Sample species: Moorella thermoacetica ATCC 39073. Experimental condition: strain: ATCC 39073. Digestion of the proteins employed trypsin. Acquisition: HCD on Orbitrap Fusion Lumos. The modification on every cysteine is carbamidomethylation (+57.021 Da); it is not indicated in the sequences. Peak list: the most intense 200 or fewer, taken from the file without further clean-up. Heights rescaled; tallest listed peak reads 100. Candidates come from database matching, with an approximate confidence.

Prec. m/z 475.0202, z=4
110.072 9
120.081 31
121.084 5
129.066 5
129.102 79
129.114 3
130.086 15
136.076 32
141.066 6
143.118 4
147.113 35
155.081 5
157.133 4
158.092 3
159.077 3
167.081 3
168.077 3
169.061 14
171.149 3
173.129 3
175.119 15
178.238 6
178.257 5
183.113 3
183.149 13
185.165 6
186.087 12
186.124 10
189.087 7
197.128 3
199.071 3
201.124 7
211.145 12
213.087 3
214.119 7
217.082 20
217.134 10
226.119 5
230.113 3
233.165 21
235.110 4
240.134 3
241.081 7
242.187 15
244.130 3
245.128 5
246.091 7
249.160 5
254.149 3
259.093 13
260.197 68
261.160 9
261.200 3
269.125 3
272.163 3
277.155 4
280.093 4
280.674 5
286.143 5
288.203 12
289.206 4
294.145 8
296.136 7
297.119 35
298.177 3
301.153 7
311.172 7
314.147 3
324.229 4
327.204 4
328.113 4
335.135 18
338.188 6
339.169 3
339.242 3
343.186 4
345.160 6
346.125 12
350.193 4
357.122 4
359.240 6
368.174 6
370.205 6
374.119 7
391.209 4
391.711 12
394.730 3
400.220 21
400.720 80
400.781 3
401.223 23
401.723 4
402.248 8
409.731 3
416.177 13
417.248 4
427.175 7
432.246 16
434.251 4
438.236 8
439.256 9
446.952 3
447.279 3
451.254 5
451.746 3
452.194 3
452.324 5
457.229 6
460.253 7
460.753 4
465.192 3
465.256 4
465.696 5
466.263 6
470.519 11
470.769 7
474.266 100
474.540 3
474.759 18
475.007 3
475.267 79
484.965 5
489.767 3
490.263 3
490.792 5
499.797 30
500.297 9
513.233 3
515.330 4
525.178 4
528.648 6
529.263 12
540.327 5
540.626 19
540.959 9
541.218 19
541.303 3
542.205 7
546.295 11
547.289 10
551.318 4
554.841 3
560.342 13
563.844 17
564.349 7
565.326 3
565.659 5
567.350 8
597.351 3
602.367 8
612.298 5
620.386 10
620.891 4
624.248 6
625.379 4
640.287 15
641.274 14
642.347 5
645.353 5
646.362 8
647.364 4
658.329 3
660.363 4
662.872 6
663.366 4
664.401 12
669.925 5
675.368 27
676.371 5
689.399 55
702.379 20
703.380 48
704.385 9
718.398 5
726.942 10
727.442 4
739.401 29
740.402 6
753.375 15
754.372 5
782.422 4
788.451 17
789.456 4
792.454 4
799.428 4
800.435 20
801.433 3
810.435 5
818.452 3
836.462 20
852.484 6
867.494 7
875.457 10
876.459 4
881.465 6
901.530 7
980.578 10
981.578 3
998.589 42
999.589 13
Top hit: QGQMNVLKPLIDKGDIK
Probability correct: 99%
Modifications: none
Precursor error: +0.8 ppm
Bonds covered: 14 of 16
Protein: D-xylose-binding periplasmic protein (Moth_2022, Q2RGX1)
Position in protein: 189-205
Taxon: Moorella thermoacetica
Precursor neutral mass: 1896.052 Da
Ions assigned:
mz,ion
147.113,y1
260.197,y2
432.246,y4
560.342,y5
280.674,y5^2+
675.368,y6
338.188,y6^2+
788.451,y7
394.730,y7^2+
901.530,y8
998.589,y9
499.797,y9^2+
563.844,y10^2+
620.386,y11^2+
669.925,y12^2+
446.952,y12^3+
726.942,y13^2+
484.965,y13^3+
528.648,y14^3+
186.087,b2
314.147,b3
129.102,y1-H2O
130.086,y1-NH3
242.187,y2-H2O
272.163,y5-NH3^2+
980.578,y9-H2O
490.792,y9-H2O^2+
554.841,y10-H2O^2+
168.077,b2-H2O
169.061,b2-NH3
296.136,b3-H2O
297.119,b3-NH3
427.175,b4-H2O
541.218,b5-H2O
542.205,b5-NH3
640.287,b6-H2O
641.274,b6-NH3
753.375,b7-H2O
881.465,b8-H2O
489.767,b9-H2O^2+
660.363,b12-H2O^2+
810.435,b15-H2O^2+
158.092,a2
470.519,prec-H2O^4+
470.769,prec-NH3^4+
301.153,int DKG
324.229,int PLI
327.204,int NVL
339.242,int LKP
345.160,int MNV
416.177,int DKGD
439.256,int PLID
452.324,int LKPL
567.350,int PLIDK
261.200,y2 iso1
500.297,y9^2+ iso1
564.349,y10^2+ iso1
620.891,y11^2+ iso1
676.371,y6 iso1
727.442,y13^2+ iso1
754.372,b7-H2O iso1
789.456,y7 iso1
981.578,y9-H2O iso1
999.589,y9 iso1
Probable co-eluting peptide: FPGVEELR (2+), giving y1 175.119, b2 245.128, y2 288.203, y3 417.248, y5 645.353, y6 702.379, y7 799.428